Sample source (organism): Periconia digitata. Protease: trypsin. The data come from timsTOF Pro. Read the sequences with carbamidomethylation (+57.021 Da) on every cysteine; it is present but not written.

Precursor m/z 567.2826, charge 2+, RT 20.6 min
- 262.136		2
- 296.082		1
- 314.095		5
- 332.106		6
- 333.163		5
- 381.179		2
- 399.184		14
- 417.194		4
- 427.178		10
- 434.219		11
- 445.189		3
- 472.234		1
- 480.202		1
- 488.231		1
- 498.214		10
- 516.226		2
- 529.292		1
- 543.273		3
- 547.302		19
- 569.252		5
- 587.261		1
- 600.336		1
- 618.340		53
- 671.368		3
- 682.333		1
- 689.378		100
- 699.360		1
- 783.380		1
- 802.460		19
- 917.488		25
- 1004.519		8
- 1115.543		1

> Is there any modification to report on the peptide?
None.

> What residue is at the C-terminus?
Lysine, symbol K.

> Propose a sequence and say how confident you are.
ESDIAALTADK
Confidence: 0.99

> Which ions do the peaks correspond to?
{"y7": 689.378, "y6": 618.340, "y9": 917.488, "y8": 802.460, "y5": 547.302, "y4": 434.219, "b5-H2O": 498.214, "b4-H2O": 427.178, "y10": 1004.519, "b3": 332.106, "b3-H2O": 314.095, "b6-H2O": 569.252, "y4-NH3": 417.194, "b4": 445.189, "y7-H2O": 671.368, "b5": 516.226, "y2": 262.136, "b8-H2O": 783.380, "y5-H2O": 529.292, "b6": 587.261, "y6-H2O": 600.336, "a5": 488.231, "b7-H2O": 682.333}